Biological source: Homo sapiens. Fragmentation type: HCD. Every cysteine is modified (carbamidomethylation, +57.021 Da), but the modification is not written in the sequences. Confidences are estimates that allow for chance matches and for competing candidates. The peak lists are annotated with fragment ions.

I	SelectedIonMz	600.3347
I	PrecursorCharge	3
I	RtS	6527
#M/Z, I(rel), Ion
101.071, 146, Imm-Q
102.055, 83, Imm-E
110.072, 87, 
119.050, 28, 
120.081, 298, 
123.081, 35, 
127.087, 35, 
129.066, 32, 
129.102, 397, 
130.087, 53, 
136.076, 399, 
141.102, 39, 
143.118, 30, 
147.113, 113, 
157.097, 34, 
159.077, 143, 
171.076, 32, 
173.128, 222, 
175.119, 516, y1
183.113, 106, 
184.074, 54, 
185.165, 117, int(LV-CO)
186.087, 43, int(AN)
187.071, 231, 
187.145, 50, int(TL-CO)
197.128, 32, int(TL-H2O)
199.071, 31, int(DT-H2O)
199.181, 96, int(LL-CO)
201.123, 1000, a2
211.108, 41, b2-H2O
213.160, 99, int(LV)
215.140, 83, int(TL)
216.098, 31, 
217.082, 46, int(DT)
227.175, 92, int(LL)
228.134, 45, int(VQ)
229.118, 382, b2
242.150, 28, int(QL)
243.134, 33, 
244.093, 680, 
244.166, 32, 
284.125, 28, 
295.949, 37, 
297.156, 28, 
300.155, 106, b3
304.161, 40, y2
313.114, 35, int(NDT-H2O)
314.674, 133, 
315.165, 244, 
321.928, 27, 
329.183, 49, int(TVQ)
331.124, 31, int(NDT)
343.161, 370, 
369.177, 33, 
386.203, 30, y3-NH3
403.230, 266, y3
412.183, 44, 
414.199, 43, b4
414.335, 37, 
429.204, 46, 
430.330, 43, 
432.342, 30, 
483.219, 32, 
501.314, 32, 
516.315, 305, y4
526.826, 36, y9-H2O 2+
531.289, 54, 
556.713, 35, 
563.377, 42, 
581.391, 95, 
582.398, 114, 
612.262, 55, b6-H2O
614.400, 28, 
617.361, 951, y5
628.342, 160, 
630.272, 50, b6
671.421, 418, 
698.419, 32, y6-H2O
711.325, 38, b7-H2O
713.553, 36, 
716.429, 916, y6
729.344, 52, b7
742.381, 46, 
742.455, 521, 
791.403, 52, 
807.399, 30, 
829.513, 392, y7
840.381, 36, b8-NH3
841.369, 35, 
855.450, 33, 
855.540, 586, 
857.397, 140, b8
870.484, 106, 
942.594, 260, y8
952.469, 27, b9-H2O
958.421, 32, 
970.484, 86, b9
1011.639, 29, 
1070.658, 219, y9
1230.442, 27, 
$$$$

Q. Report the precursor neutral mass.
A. The value is 1797.982 Da, the product of (m/z − 1.00728) and 3.

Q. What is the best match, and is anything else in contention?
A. {"DLANDTVQLLVTLVER": "99%"}

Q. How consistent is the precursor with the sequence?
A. Taking 600.3352 as the calculated m/z, the error equals -0.8 ppm.

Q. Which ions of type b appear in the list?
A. b2, b3, b4, b6, b7, b8 and b9.